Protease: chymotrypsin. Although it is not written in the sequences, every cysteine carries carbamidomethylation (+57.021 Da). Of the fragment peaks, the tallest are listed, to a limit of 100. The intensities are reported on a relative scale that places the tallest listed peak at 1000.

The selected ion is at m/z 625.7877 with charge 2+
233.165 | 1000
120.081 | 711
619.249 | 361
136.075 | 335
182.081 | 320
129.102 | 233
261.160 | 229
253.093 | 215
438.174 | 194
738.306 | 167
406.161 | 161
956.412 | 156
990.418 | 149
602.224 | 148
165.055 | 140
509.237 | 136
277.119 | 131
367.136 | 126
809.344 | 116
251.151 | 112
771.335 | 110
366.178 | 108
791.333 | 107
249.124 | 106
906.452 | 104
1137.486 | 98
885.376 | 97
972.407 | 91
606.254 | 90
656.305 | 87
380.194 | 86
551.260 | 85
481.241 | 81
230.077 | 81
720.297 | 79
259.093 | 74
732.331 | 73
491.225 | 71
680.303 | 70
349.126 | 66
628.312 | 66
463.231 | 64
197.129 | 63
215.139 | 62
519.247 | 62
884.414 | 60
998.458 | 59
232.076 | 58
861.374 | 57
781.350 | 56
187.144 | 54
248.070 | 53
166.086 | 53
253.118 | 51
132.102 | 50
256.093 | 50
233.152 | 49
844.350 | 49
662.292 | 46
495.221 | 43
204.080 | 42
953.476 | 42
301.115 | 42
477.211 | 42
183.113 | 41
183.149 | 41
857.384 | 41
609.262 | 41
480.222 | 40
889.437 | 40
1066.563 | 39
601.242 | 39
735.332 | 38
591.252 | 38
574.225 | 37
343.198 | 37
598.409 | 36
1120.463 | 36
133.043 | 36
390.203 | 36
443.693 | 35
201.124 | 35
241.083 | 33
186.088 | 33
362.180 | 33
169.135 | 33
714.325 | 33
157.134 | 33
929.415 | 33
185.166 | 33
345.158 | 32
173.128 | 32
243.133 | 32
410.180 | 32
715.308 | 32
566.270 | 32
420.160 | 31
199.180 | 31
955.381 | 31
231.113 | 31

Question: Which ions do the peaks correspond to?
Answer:
y1 182.081
y2 253.118
y5 619.249
y6 732.331
y7 861.374
y8 990.418
y9 1137.486
b2 261.160
b3 390.203
b4 519.247
b7 884.414
b8 998.458
y5-H2O 601.242
y5-NH3 602.224
y6-H2O 714.325
y6-NH3 715.308
y7-NH3 844.350
y8-H2O 972.407
y9-NH3 1120.463
b8-NH3 2+ 491.225
a2 233.165
int NA 186.088
int EI-CO 215.139
int DN 230.077
int EE-H2O 241.083
int EI 243.133
int FE-CO 249.124
int IH 251.151
int HD 253.093
int EE 259.093
int FE 277.119
int DNA 301.115
int EIH-H2O 362.180
int IHD 366.178
int HDN 367.136
int EIH 380.194
int FEE 406.161
int HDNA 438.174
int IHDN 480.222
int EIHD 495.221
int EEIH 509.237
imm. F 120.081
imm. Y 136.075

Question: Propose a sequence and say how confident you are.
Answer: IFEEIHDNAY
Confidence: 0.99

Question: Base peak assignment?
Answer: You are looking at a2 at m/z 233.165, which corresponds to the first 2 residues (IF), charge 1+, minus CO.

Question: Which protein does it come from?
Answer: uS12 prolyl 3-hydroxylase (C17G10.1, Q09973), residues 298 to 307.